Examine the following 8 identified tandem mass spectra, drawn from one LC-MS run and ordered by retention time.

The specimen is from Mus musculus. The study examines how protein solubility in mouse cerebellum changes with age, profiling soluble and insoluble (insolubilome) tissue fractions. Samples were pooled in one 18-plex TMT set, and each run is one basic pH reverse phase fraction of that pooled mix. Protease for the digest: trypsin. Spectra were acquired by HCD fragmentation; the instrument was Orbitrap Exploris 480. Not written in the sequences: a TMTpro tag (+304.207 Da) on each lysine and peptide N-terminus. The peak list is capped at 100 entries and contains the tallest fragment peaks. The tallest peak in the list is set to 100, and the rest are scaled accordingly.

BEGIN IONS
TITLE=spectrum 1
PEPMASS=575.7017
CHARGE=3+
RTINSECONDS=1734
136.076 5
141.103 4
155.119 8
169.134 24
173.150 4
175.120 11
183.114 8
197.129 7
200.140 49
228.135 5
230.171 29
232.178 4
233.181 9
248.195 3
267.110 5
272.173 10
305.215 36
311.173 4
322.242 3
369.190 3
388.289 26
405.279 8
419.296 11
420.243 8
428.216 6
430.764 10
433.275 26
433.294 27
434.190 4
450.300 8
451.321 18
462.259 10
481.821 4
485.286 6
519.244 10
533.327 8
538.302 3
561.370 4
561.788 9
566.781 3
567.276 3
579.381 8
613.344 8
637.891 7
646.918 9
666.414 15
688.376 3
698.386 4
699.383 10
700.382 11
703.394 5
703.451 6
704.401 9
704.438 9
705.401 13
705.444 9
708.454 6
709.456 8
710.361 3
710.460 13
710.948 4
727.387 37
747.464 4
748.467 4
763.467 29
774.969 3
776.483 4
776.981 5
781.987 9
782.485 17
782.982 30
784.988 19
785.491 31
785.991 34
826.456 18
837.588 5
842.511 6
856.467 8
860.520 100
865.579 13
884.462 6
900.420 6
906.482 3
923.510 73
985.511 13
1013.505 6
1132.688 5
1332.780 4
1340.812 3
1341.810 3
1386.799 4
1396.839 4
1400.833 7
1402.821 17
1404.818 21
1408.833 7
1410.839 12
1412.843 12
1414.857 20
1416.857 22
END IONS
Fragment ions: 451.321 (y1 +K); 579.381 (y2 +Q); 666.414 (y3 +S); 763.467 (y4 +P); 860.520 (y5 +P); 430.764 (y5 2+); 646.918 (y6 2+ +K); 433.275 (b1 +Q); 865.579 (b2 +K); 433.294 (b2 2+); 481.821 (b3 2+ +P); 637.891 (b6 2+ +PSQ); 561.370 (y2-H2O); 842.511 (y5-H2O); 405.279 (a1); 837.588 (a2); 305.215 (cleaved tag)
Hits:
1. QKPPSQK [99%]

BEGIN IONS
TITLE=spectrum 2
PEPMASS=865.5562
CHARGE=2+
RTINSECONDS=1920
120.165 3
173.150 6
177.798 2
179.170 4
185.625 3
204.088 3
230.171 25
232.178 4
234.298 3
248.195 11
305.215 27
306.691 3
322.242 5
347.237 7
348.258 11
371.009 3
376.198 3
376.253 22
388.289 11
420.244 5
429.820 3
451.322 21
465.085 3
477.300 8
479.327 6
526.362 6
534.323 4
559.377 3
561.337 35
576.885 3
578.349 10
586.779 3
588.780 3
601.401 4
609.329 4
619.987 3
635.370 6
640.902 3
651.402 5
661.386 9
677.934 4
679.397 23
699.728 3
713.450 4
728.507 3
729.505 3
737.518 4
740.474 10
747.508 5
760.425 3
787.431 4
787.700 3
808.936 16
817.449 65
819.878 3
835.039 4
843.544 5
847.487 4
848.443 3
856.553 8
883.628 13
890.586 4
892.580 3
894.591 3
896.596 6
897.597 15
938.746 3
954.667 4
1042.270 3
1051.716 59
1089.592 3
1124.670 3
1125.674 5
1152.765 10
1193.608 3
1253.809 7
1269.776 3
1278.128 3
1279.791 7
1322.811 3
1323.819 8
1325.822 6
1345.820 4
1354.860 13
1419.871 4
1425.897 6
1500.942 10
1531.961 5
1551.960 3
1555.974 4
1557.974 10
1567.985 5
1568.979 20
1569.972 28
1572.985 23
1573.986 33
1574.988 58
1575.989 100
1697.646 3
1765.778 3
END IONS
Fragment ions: 451.322 (y1 +K); 883.628 (y2 +K); 954.667 (y3 +A); 1051.716 (y4 +P); 526.362 (y4 2+); 1152.765 (y5 +T); 576.885 (y5 2+); 1253.809 (y6 +T); 1354.860 (y7 +T); 677.934 (y7 2+); 376.253 (b1 +A); 477.300 (b2 +T); 578.349 (b3 +T); 679.397 (b4 +T); 847.487 (b6 +PA); 1279.791 (b7 +K); 661.386 (b4-H2O); 348.258 (a1); 651.402 (a4); 856.553 (p-H2O 2+); 601.401 (int. PAK); 305.215 (cleaved tag)
Hits:
1. ATTTPAKK [99%]

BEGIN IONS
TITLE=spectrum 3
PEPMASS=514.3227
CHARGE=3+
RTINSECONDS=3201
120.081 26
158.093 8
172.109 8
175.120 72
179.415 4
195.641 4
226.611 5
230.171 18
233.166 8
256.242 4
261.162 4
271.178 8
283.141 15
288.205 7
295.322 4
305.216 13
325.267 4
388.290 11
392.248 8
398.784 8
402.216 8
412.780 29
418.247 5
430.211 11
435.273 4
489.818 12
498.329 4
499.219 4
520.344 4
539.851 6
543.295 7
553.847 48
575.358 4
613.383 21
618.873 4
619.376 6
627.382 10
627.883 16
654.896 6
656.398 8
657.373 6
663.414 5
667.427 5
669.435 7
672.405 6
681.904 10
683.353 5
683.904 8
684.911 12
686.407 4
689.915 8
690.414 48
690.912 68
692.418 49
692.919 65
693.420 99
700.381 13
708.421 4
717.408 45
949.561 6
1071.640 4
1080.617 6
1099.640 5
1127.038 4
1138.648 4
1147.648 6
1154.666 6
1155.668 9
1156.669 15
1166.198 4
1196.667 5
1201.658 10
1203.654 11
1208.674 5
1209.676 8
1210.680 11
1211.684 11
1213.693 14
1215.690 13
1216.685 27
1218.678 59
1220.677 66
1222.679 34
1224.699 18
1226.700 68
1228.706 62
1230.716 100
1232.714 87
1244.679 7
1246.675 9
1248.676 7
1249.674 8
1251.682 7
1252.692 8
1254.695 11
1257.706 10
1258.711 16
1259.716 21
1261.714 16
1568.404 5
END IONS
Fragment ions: 175.120 (y1 +R); 288.205 (y2 +I); 435.273 (y3 +F); 717.408 (y6 +PGQ); 575.358 (y7 2+ +K); 392.248 (b1 +S); 412.780 (b2 2+ +K); 489.818 (b4 2+ +PG); 553.847 (b5 2+ +Q); 627.382 (b6 2+ +F); 158.093 (y1-NH3); 271.178 (y2-NH3); 418.247 (y3-NH3); 700.381 (y6-NH3); 618.873 (b6-NH3 2+); 120.081 (F immonium); 305.216 (cleaved tag); 619.376 (b6-NH3 2+ isotope)
Hits:
1. SKPGQFIR [99%]

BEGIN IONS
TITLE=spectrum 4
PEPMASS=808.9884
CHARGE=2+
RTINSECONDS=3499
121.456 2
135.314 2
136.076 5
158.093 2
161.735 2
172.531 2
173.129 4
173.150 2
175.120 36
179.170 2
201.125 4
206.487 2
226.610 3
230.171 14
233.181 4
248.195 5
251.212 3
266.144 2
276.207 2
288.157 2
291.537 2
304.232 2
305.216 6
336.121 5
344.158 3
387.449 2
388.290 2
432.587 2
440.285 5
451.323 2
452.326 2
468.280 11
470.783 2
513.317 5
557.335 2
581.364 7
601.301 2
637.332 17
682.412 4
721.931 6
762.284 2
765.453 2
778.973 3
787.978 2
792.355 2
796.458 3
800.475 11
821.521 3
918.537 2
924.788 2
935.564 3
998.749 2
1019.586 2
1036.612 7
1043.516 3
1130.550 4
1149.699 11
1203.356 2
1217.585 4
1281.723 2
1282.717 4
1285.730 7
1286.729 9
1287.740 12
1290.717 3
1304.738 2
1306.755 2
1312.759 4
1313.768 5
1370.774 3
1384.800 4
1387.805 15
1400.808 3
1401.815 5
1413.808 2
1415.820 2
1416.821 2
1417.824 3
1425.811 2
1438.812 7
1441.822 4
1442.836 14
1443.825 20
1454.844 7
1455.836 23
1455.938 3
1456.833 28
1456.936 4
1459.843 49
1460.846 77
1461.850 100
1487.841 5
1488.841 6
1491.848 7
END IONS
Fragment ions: 175.120 (y1 +R); 821.521 (y4 +KVD); 935.564 (y5 +N); 1036.612 (y6 +T); 1149.699 (y7 +L); 468.280 (b1 +Y); 581.364 (b2 +L); 682.412 (b3 +T); 796.458 (b4 +N); 721.931 (b7 2+ +KVD); 158.093 (y1-NH3); 918.537 (y5-NH3); 1019.586 (y6-NH3); 440.285 (a1); 800.475 (p-NH3 2+); 136.076 (Y immonium); 305.216 (cleaved tag)
Hits:
1. YLTNKVDR [95%]

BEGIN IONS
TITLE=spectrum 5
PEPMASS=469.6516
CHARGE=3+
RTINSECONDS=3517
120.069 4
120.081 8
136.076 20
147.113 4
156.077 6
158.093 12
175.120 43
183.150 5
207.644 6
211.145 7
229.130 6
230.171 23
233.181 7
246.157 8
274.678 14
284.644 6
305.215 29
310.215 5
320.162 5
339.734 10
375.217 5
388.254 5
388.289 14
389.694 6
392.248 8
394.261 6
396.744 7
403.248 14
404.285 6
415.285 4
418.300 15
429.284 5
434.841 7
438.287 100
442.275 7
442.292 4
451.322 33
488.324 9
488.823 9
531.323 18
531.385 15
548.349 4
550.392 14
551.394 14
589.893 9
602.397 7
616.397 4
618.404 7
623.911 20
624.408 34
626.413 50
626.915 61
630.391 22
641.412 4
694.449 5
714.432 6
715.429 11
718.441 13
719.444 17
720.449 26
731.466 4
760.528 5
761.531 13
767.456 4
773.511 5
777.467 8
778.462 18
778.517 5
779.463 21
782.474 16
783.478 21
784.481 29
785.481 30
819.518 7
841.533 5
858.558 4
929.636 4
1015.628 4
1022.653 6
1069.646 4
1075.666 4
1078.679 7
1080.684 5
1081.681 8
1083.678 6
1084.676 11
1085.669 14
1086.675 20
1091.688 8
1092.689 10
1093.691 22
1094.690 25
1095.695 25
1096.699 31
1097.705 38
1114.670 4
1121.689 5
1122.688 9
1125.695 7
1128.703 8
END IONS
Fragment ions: 451.322 (y1 +K); 550.392 (y2 +V); 760.528 (y4 +PL); 392.248 (b1 +S); 548.349 (b2 +R); 274.678 (b2 2+); 429.284 (b5 2+ +VPL); 531.323 (b2-NH3); 630.391 (b3-NH3); 305.215 (cleaved tag)
Hits:
1. SRVPLVK [90%]

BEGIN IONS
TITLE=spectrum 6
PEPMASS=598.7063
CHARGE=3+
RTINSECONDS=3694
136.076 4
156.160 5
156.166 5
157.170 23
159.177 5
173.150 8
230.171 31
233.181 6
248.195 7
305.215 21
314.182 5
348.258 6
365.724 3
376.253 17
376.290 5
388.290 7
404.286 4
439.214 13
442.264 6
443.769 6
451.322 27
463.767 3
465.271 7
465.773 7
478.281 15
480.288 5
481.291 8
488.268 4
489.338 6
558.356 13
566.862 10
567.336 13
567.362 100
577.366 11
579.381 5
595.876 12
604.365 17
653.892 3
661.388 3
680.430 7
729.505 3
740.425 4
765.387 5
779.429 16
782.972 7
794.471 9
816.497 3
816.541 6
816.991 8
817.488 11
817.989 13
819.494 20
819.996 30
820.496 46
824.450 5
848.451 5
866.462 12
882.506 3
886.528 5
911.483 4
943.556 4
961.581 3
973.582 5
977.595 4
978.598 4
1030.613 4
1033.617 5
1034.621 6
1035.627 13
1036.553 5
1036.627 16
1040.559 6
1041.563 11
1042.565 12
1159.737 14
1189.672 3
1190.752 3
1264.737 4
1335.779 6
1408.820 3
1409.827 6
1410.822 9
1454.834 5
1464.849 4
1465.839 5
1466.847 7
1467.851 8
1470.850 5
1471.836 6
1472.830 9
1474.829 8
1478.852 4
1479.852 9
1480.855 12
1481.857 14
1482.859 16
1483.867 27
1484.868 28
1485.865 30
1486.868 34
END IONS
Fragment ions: 451.322 (y1 +K); 567.362 (y4 2+ +YSK); 1190.752 (y5 +G); 595.876 (y5 2+); 376.253 (b1 +A); 489.338 (b2 +L); 604.365 (b3 +D); 661.388 (b4 +G); 824.450 (b5 +Y); 911.483 (b6 +S); 558.356 (y4-H2O 2+); 348.258 (a1); 740.425 (int. GYSK); 136.076 (Y immonium); 305.215 (cleaved tag)
Hits:
1. ALDGYSKK [99%]

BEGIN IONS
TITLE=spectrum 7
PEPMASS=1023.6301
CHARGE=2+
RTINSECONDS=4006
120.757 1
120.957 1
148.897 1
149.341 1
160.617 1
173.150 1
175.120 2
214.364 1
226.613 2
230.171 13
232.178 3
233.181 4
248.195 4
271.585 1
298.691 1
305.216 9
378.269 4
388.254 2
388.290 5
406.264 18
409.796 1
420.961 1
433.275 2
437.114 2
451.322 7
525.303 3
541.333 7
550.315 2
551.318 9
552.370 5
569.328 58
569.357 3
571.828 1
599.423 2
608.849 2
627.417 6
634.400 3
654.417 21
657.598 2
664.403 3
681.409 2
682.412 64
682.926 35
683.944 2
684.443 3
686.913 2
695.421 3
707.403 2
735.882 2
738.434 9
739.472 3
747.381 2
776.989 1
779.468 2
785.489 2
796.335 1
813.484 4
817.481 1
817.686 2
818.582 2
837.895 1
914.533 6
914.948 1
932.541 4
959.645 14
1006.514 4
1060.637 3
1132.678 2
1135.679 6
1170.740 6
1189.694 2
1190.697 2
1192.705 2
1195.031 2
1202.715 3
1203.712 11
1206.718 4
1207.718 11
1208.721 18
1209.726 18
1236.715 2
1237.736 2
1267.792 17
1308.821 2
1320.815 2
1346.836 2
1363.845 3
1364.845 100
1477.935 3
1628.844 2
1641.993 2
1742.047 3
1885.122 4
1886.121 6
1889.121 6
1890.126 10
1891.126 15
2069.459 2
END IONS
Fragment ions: 451.322 (y1 +K); 552.370 (y2 +T); 681.409 (y3 +E); 738.434 (y4 +G); 1170.740 (y5 +K); 1267.792 (y6 +P); 634.400 (y6 2+); 1364.845 (y7 +P); 682.926 (y7 2+); 1477.935 (y8 +I); 739.472 (y8 2+); 406.264 (b1 +T); 569.328 (b2 +Y); 682.412 (b3 +I); 779.468 (b4 +P); 1308.821 (b6 +PK); 1346.836 (y7-H2O); 551.318 (b2-H2O); 664.403 (b3-H2O); 378.269 (a1); 541.333 (a2); 654.417 (a3); 627.417 (int. PPK); 684.443 (int. PPKG); 813.484 (int. PPKGE); 817.481 (int. PKGET); 914.533 (int. PPKGET); 305.216 (cleaved tag)
Hits:
1. TYIPPKGETK [99%]

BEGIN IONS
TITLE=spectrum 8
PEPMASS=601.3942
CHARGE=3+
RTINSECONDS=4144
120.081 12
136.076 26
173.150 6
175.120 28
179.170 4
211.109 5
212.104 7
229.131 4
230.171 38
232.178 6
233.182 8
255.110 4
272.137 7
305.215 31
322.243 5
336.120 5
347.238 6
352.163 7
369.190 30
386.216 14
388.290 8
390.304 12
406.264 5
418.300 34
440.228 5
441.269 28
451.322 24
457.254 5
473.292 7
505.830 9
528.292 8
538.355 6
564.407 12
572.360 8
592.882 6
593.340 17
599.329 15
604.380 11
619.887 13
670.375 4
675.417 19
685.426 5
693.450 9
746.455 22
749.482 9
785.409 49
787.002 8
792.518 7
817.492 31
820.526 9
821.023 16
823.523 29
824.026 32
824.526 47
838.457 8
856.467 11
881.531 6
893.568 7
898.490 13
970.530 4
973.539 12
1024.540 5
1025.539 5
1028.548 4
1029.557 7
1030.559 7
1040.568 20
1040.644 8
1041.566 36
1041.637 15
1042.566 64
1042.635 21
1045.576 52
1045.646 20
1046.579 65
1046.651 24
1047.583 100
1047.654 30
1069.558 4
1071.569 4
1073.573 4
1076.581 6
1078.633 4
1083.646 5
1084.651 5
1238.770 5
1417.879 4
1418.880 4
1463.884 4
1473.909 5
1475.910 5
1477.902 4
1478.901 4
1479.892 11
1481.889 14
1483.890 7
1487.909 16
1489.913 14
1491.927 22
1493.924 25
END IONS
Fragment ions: 451.322 (y1 +K); 564.407 (y2 +L); 693.450 (y3 +E); 792.518 (y4 +V); 893.568 (y5 +T); 406.264 (b1 +T); 505.830 (b4 2+ +KAT); 1238.770 (b6 +VE); 619.887 (b6 2+); 305.215 (cleaved tag)
Hits:
1. TKATVELK [90%]
Looks chimeric with: IWAAAPNR, charge 2, m/z 601.85; its peaks: 175.120 (y1); 386.216 (y3); 457.254 (y4); 528.292 (y5); 599.329 (y6); 604.380 (b2); 675.417 (b3); 746.455 (b4); 785.409 (y7); 817.492 (b5)